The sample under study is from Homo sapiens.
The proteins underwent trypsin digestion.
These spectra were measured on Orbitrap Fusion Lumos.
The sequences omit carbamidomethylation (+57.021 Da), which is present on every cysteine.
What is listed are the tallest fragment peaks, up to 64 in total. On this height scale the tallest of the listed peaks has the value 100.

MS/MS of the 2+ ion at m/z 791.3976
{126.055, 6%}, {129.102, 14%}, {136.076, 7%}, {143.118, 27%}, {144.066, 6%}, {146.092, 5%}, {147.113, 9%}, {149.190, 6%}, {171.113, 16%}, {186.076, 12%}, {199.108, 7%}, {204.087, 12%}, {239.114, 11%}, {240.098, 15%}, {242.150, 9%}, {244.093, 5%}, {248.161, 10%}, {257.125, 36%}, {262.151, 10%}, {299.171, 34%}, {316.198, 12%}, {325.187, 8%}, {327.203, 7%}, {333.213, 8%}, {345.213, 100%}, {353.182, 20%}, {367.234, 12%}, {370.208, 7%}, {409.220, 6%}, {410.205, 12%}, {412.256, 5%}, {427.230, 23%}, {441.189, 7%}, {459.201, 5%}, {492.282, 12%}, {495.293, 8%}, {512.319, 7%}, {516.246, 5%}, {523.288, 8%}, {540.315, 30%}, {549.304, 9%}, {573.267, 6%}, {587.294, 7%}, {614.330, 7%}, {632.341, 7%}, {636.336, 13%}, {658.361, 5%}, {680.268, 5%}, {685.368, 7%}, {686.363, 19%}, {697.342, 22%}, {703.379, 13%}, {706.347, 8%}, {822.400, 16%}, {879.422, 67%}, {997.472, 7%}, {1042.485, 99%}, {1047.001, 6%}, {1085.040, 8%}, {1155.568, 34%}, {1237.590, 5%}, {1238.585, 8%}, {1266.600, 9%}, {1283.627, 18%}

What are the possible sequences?
GIQQLYGGESGFPTK (almost certain)

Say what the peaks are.
- y1-H2O+, 129.102
- imm Y, 136.076
- a2+, 143.118
- y1+, 147.113
- b2+, 171.113
- internal PT, 199.108
- internal IQ, 242.150
- internal GGE, 244.093
- y2+, 248.161
- internal QQ, 257.125
- b3+, 299.171
- y3-H2O+, 327.203
- y3+, 345.213
- internal IQQ, 370.208
- b4-H2O+, 409.220
- b4-NH3+, 410.205
- b4+, 427.230
- y4+, 492.282
- a5+, 512.319
- b5-NH3+, 523.288
- b5+, 540.315
- y5+, 549.304
- y6+, 636.336
- b6-H2O+, 685.368
- y13-H2O++, 697.342
- b6+, 703.379
- y13++, 706.347
- y8+, 822.400
- y9+, 879.422
- y10+, 1042.485
- y11+, 1155.568
- b12+, 1237.590
- b12+ isotope, 1238.585
- y12-NH3+, 1266.600
- y12+, 1283.627